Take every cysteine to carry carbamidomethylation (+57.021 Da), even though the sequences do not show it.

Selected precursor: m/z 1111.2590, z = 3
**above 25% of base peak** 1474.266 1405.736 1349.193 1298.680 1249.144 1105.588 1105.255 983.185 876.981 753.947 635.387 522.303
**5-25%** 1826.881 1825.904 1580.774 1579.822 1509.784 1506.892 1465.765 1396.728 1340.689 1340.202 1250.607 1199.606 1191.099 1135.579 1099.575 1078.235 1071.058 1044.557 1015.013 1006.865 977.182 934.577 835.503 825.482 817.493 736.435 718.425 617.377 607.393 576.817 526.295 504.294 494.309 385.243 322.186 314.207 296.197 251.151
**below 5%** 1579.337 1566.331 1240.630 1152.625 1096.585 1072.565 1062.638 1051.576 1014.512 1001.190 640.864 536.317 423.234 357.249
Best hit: VTLAHLTVVQELCDMDLLKTPEHFPIRR 0.99
Elemental formula: C148H243N41O42S2
Calculated monoisotopic mass: 3330.7581 Da
Mass error: -0.9 ppm
Bonds covered: 19 of 27
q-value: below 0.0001
From protein: Vitellogenin (NEMVEDRAFT_v1g205229, A7S177)
Species: Nematostella vectensis
Order not shown by the fragments: C13-D14, M15-D16, P21-E22, H23-R27
Fragment matches: 825.482 is y6, 1051.576 is y8, 526.295 is y8(2+), 1152.625 is y9, 576.817 is y9(2+), 640.864 is y10(2+), 1506.892 is y12, 753.947 is y12(2+), 876.981 is y14(2+), 1014.512 is y16(2+), 1071.058 is y17(2+), 1135.579 is y18(2+), 1199.606 is y19(2+), 1249.144 is y20(2+), 1298.680 is y21(2+), 1349.193 is y22(2+), 1405.736 is y23(2+), 1474.266 is y24(2+), 1509.784 is y25(2+), 1006.865 is y25(3+), 1566.331 is y26(2+), 1044.557 is y26(3+), 1078.235 is y27(3+), 314.207 is b3, 385.243 is b4, 522.303 is b5, 635.387 is b6, 736.435 is b7, 835.503 is b8, 934.577 is b9, 1062.638 is b10, 1579.822 is b14, 1579.337 is b27(2+), 1191.099 is y19-17(2+), 1240.630 is y20-17(2+), 1340.202 is y22-18(2+), 1340.689 is y22-17(2+), 1396.728 is y23-18(2+), 1465.765 is y24-17(2+), 296.197 is b3-18, 504.294 is b5-18, 617.377 is b6-18, 718.425 is b7-18, 817.493 is b8-18, 357.249 is a4, 494.309 is a5, 607.393 is a6, 1105.255 is precursor-18(3+), 1105.588 is precursor-17(3+), 251.151 is int. HL, 322.186 is int. LAH, 423.234 is int. TLAH, 1015.013 is y16(2+) 13C

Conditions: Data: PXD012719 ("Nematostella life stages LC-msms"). Species: Nematostella vectensis. Cleaved with trypsin. MS2 spectra: HCD, acquired on Q Exactive.